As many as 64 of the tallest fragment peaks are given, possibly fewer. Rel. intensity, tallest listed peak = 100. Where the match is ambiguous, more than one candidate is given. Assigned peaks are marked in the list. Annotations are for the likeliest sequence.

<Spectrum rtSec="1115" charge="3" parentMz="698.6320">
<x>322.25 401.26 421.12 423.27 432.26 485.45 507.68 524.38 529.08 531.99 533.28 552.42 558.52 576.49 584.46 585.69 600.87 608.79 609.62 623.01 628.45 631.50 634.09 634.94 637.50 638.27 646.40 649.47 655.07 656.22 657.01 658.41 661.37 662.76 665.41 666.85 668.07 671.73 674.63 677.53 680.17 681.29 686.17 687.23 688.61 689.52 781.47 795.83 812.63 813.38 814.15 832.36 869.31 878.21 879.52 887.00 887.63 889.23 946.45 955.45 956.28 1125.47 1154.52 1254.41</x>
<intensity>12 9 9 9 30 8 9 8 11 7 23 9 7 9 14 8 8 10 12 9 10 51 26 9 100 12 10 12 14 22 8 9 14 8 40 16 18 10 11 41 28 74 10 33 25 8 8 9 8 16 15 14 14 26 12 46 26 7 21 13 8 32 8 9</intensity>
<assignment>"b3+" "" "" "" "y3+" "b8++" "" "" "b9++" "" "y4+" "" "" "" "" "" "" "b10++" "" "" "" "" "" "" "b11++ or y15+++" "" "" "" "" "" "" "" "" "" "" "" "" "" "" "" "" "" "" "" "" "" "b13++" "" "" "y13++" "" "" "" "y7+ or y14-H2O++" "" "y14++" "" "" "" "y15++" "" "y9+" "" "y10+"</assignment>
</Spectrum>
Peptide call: LAHFYAHESC[Carbamidomethyl]GQC[Carbamidomethyl]TPC[Carbamidomethyl]R (confidence 0.99)
Mods: carbamidomethylation on C10, carbamidomethylation on C13 and carbamidomethylation on C16; Calculated monoisotopic mass: 2092.8666 Da; Backbone bonds with an ion: 9 of 16

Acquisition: Experimental condition: organism: Thraustochytrium sp; strain: ATCC 26185; material: cells; treatment: NaCl 0 g/L. Proteolysis: trypsin. The method of fragmentation was CID. Fragment masses are of low resolution, good to about 0.5 m/z.